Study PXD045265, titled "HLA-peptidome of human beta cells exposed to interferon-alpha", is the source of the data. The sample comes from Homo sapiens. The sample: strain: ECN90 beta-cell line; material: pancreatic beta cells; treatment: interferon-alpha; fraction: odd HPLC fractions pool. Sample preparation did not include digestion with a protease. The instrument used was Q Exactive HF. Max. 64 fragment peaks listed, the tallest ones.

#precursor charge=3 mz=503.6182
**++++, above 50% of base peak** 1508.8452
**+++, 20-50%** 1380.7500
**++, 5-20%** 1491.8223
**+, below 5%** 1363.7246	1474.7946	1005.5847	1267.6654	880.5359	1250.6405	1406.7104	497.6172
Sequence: KLEEERRHRQK
Match confidence: high, 90%
Lower-ranked matches: n/a
Chemical formula: C62H109N25O19
Precursor error: -0.3 ppm
Bonds covered: 3 of 10
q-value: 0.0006
Protein: AP-3 complex subunit delta-1 (AP3D1, O14617)
Location: 726-736
Taxon: Homo sapiens
Observed mass: 1507.833 Da
Order not shown by the fragments: R6-K11
What each peak is: 1508.8452 precursor | 1380.7500 y10 | 1363.7246 y10-17 | 1267.6654 y9 | 880.5359 y6 | 1250.6405 y9-17 | 497.6172 precursor-18^3